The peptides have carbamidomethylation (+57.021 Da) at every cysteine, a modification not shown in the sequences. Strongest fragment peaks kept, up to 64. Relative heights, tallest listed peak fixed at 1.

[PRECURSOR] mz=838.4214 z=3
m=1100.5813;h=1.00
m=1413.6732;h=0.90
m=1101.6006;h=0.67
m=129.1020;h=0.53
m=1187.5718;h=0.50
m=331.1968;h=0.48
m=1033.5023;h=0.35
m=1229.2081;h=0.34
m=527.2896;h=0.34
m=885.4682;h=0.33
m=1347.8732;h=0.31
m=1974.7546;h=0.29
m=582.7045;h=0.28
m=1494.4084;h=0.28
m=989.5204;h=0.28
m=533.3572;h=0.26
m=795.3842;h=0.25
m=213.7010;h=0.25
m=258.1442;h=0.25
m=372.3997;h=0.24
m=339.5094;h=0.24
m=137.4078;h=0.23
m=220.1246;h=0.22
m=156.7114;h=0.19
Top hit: QRLELMNSKPEGPPMTQAQTEK 60%
Peak labels: y9 1033.5023 | y11 1187.5718 | y13 1413.6732 | b4 527.2896 | b7 885.4682 | b9 1100.5813 | y1-H2O 129.1020 | y2-H2O 258.1442

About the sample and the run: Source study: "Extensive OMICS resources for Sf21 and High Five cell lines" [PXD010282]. Species listed for the study: Spodoptera frugiperda and Trichoplusia ni. Proteolysis: trypsin. These are deconvoluted peaks, so an ion of higher charge, the precursor included, can appear at its 1+ m/z.